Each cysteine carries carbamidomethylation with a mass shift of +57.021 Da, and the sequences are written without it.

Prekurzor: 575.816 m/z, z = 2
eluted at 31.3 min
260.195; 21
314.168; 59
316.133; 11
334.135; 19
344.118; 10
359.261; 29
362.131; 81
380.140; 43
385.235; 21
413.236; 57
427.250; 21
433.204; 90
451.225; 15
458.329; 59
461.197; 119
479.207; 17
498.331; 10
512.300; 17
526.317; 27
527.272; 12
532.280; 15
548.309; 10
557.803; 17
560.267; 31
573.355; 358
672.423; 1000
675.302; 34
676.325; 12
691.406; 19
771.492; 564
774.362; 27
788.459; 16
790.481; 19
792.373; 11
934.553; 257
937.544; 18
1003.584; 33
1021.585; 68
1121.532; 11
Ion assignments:
ion	m/z
y2 +LK	260.20
y3 +V	359.26
y4 +V	458.33
y5 +D	573.36
y6 +V	672.42
y7 +V	771.49
y8 +Y	934.55
y9 +S	1021.59
b3 +ESY	380.14
b4 +V	479.21
b7 +VDV	792.37
y9-H2O	1003.58
b3-H2O	362.13
b4-H2O	461.20
b5-H2O	560.27
b7-H2O	774.36
internal VVD	314.17
internal VVDV	413.24
internal DVVL	427.25
Possible peptides: {"ESYVVDVVLK": "99%"}
Modifications: none | Elemental formula: C53H87N11O17 | Monoisotopic mass: 1149.6281 Da | Matched intensity: 88% | From protein: Pyruvate decarboxylase (PDIGIT_LOCUS11556, A0A9W4UQC2) | Protein positions: 206-215 | Precursor neutral mass: 1149.617 Da | Residues whose order the peaks leave open: L9-K10

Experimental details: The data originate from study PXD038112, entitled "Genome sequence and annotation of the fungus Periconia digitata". The sample material stems from Periconia digitata. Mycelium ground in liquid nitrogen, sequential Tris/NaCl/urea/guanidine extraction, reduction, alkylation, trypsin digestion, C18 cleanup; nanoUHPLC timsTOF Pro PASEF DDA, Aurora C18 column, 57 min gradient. Experimental condition: strain: Y3 (CNCM I-4278); material: mycelium. Protease for the digest: trypsin. The instrument used was timsTOF Pro.